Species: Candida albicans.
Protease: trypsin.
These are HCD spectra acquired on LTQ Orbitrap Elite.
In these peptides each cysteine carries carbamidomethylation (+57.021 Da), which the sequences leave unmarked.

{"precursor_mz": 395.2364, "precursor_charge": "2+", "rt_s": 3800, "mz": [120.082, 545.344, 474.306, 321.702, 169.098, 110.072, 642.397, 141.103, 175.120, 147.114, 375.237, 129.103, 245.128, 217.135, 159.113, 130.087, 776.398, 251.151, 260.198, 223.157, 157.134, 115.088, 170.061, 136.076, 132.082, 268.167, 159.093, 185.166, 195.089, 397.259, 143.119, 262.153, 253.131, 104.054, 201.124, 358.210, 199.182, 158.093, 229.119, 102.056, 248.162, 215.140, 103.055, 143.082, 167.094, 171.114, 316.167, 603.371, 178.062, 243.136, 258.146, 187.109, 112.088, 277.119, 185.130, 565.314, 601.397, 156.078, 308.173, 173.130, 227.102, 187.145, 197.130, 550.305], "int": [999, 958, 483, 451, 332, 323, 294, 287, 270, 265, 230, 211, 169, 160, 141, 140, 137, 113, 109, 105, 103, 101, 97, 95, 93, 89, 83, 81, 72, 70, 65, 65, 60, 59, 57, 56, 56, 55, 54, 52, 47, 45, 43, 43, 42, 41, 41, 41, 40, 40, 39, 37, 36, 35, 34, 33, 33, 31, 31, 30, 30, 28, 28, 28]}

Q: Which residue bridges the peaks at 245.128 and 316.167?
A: A residue mass of 71.037, that of alanine (A), matches the observed gap of 71.039.

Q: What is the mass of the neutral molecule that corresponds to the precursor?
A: Mass (neutral) 788.458 Da, computed as (m/z − 1.00728) × 2.

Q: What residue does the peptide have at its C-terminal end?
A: Arginine, i.e. R.

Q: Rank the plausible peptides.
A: FPAVLSR 0.99

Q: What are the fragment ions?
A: 112.09 [imm. R-NH3], 120.08 [imm. F], 141.10 [int PA-CO], 143.12 [int AV-CO], 158.09 [y1-NH3], 169.10 [int PA], 171.11 [int AV], 173.13 [int LS-CO], 175.12 [y1], 201.12 [int LS], 217.14 [a2], 245.13 [b2], 262.15 [y2], 268.17 [int PAV], 316.17 [b3], 321.70 [y6++], 358.21 [y3-NH3], 375.24 [y3], 474.31 [y4], 545.34 [y5], 642.40 [y6]